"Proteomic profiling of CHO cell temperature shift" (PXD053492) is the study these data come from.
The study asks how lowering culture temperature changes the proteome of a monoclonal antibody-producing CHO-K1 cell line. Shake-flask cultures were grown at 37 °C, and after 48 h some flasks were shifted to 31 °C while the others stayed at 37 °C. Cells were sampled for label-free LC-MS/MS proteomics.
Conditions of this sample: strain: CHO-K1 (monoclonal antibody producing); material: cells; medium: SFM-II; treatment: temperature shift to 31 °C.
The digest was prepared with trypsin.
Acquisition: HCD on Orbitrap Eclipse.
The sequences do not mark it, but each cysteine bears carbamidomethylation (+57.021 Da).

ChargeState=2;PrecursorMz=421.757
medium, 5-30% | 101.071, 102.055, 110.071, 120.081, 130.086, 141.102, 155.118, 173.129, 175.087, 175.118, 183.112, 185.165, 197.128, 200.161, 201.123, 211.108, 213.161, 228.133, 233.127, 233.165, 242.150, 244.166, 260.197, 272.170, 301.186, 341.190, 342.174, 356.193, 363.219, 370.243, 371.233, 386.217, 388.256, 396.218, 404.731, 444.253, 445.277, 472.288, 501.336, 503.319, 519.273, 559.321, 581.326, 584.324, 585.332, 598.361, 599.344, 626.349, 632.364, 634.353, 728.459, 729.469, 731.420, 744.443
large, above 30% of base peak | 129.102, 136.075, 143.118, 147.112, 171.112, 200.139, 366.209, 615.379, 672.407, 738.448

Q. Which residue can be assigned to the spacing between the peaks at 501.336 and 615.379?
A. The residue mass of asparagine (N) is 114.043, which matches the gap of 114.043.

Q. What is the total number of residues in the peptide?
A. The peptide has 7 residues.

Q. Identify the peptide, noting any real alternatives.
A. NLNLQLK (0.99)

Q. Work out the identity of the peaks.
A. 101.071: imm(Q) | 129.102: y1-H2O | 130.086: y1-NH3 | 147.112: y1 | 200.139: a2 | 211.108: b2-NH3 | 228.133: b2 | 260.197: y2 | 342.174: b3 | 356.193: int. NLQ | 370.243: y3-H2O | 371.233: y3-NH3 | 388.256: y3 | 501.336: y4 | 598.361: y5-NH3 | 615.379: y5 | 728.459: y6

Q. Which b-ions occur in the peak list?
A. b2 and b3.

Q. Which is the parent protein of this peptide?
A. GPI transamidase component PIG-T (I79_011679, G3HLT6), residues 377 to 383 (shared; other genes: 1).

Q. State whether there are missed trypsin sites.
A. Zero missed sites.